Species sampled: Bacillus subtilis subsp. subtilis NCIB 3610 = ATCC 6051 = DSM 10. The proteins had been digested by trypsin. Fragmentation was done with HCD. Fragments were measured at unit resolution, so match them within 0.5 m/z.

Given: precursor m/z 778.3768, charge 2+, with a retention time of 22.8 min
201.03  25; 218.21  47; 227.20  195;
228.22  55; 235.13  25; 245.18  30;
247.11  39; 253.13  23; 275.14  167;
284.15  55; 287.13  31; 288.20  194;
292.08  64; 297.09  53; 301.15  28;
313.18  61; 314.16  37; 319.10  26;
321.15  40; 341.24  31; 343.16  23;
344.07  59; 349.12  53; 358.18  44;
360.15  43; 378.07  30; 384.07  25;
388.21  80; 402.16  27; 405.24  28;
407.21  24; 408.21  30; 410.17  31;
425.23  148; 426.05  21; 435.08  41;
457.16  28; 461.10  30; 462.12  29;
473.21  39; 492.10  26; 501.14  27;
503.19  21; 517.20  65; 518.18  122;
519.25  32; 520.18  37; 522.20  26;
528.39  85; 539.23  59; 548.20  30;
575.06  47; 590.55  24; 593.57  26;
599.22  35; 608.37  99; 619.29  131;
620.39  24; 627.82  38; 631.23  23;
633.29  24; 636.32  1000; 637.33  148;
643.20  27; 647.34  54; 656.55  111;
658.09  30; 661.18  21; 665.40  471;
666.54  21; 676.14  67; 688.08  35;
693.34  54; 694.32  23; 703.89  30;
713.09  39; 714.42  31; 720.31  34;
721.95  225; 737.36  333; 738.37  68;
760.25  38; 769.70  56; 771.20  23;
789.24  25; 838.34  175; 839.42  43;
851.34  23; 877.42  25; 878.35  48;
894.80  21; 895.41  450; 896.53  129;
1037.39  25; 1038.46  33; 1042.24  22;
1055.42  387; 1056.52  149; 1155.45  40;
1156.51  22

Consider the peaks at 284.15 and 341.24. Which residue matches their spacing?
The separation is 57.09, consistent with glycine (G) at residue mass 57.02.

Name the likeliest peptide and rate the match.
IIGGC[+57.0215]C[+57.0215]GTTPNHIR
Confidence: high, 99%

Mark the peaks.
288.20 is y2, 425.23 is y3, 539.23 is y4, 636.32 is y5, 737.36 is y6, 838.34 is y7, 895.41 is y8, 1055.42 is y9, 528.39 is y9^2, 608.37 is y10^2, 665.40 is y12^2, 721.95 is y13^2, 227.20 is b2, 284.15 is b3, 341.24 is b4, 501.14 is b5, 661.18 is b6, 407.21 is y3-18, 408.21 is y3-17, 522.20 is y4-17, 619.29 is y5-17, 720.31 is y6-17, 877.42 is y8-18, 1038.46 is y9-17, 656.55 is y12-18^2, 643.20 is b6-18, 313.18 is a4, 473.21 is a5, 633.29 is a6, 426.05 is y3+i, 620.39 is y5-17+i, 637.33 is y5+i, 738.37 is y6+i, 839.42 is y7+i, 896.53 is y8+i, 1056.52 is y9+i

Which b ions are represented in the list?
b2, b3, b4, b5 and b6.

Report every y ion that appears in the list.
y2, y3, y4, y5, y6, y7, y8, y9, y10, y12 and y13.

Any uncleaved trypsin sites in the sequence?
None.

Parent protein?
Bifunctional homocysteine S-methyltransferase/5,10-methylenetetrahydrofolate reductase (yitJ, O06745), residues 261 to 274.